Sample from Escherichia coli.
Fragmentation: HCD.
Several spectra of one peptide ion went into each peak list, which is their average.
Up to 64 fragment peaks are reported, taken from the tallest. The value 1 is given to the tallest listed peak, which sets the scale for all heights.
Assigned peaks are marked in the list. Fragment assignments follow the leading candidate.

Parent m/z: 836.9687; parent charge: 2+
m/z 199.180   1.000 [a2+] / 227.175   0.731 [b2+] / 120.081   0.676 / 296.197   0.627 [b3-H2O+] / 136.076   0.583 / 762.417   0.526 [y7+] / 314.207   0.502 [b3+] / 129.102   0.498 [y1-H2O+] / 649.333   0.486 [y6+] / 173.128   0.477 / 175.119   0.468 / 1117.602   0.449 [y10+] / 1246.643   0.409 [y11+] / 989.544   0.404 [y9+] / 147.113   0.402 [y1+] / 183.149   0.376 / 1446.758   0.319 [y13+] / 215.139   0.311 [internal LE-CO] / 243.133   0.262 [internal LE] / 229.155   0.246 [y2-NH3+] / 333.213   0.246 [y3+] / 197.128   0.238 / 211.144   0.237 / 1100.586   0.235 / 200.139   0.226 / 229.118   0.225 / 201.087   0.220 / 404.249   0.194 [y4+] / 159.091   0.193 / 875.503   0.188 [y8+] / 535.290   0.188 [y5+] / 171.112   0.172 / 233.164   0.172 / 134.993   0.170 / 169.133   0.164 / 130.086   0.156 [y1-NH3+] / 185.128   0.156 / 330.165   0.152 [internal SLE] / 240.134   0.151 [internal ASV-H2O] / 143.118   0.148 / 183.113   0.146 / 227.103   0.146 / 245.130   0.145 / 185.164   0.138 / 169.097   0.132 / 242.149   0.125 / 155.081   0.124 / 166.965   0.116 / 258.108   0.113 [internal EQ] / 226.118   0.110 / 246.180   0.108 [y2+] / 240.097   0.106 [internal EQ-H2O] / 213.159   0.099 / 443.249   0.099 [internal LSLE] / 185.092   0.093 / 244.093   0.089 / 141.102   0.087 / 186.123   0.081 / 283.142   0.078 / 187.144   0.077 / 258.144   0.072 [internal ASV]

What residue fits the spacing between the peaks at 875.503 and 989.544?
Gap of 114.041 observed, consistent with residue mass 114.043 for asparagine (N).

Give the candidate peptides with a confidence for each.
ILSLEQNLLNMASVK
Reliability: 99%